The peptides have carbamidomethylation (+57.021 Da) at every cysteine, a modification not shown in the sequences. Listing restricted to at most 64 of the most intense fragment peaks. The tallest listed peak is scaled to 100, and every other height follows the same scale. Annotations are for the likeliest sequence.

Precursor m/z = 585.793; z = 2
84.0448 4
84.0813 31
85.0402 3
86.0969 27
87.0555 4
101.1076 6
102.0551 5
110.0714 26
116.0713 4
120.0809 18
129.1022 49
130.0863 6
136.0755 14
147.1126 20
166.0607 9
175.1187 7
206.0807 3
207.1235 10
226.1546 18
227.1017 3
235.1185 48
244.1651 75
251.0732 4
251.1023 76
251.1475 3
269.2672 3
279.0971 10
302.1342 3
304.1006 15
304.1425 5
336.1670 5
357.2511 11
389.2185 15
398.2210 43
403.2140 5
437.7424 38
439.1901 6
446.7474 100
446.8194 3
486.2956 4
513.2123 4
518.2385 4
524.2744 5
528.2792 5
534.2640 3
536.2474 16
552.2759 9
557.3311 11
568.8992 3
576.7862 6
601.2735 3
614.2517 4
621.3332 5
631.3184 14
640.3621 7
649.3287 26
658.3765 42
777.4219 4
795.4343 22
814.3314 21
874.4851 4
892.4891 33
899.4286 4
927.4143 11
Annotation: imm(E-H2O) (84.0448); imm(K-NH3) (84.0813); imm(L/I) (86.0969); imm(K) (101.1076); imm(E) (102.0551); imm(H) (110.0714); y1-H2O (129.1022); y1-NH3 (130.0863); imm(Y) (136.0755); y1 (147.1126); int PH-CO (207.1235); y2-H2O (226.1546); int PH (235.1185); y2 (244.1651); a2 (251.1023); b2 (279.0971); int TAE (302.1342); int PHT (336.1670); y3 (357.2511); y7-H2O++ (389.2185); y7++ (398.2210); y8-H2O++ (437.7424); int HTAE (439.1901); y8++ (446.7474); y4 (486.2956); b4 (513.2123); y9++ (528.2792); int PHTAE (536.2474); y5 (557.3311); p-H2O++ (576.7862); b5 (614.2517); y6-H2O (640.3621); int PHTAEL (649.3287); y6 (658.3765); y7-H2O (777.4219); y7 (795.4343); b7 (814.3314); y8-H2O (874.4851); y8 (892.4891); a8 (899.4286); b8 (927.4143)
Putative peptide: DYPHTAELPK
Estimated probability: 99%
Mods: none; Elemental formula: C53H79N13O17; Share of listed intensity explained: 87%; Order not shown by the fragments: none

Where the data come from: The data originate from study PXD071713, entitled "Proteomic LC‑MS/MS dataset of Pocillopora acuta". The sample originates from Pocillopora acuta. Recorded for this sample: material: whole larvae (pool of 10); time: stage 4 settler. The digestion used trypsin. Fragmentation by HCD; spectra measured on Q Exactive HF.